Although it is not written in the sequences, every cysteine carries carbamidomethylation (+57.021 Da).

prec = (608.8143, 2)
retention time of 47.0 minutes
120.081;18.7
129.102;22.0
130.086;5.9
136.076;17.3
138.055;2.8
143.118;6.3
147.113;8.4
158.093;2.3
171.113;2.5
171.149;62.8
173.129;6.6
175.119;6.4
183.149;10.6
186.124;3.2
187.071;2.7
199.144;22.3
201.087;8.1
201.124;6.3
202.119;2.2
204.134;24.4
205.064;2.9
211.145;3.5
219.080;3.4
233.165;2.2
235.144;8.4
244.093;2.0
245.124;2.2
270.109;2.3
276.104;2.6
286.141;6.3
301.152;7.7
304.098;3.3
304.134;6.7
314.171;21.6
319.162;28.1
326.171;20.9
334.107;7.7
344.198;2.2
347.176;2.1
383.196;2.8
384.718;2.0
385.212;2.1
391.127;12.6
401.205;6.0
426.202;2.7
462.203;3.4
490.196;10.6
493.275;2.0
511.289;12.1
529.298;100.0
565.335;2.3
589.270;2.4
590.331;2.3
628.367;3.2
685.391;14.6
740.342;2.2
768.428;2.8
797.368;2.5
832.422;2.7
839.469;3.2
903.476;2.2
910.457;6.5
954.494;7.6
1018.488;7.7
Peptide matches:
1) VVDAM[Oxidation]GVPIDGK, probability 0.99
Modifications: oxidation on M5
Monoisotopic mass: 1215.6169 Da
Error: -2.4 ppm
Cleavages seen: 9 of 11
Precursor neutral mass: 1215.614 Da
Peak annotations: 529.298 y5 | 171.149 a2 | 319.162 y3 | 204.134 y2 | 199.144 b2 | 129.102 y1-H2O | 314.171 b3 | 326.171 int(PID) | 685.391 y7 | 391.127 int(DAM[Oxidation]G) | 511.289 y5-H2O | 183.149 int(PI-CO) | 147.113 y1 | 1018.488 y10 | 334.107 int(DAM[Oxidation]) | 301.152 y3-H2O | 954.494 y10-CH4SO | 304.134 int(M[Oxidation]GV) | 286.141 int(VDA) | 130.086 y1-NH3 | 211.145 int(PI) | 219.080 int(AM[Oxidation]) | 186.124 y2-H2O | 839.469 y9-CH4SO | 628.367 y6 | 205.064 int(M[Oxidation]G) | 383.196 int(PIDG) | 768.428 y8-CH4SO | 832.422 y8 | 187.071 int(DA) | 276.104 int(AM[Oxidation]G) | 589.270 b6 | 385.212 b4

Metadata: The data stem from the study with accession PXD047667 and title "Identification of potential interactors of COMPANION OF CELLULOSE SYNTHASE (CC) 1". The sample comes from Arabidopsis thaliana. Sample conditions: material: seedlings; time: 10 days growth; medium: liquid half-strength Murashige and Skoog with 1% sucrose; extract: microsomal fraction, anti-GFP immunoprecipitation. Proteins were digested with trypsin. Instrument: Q Exactive HF (fragmentation by HCD).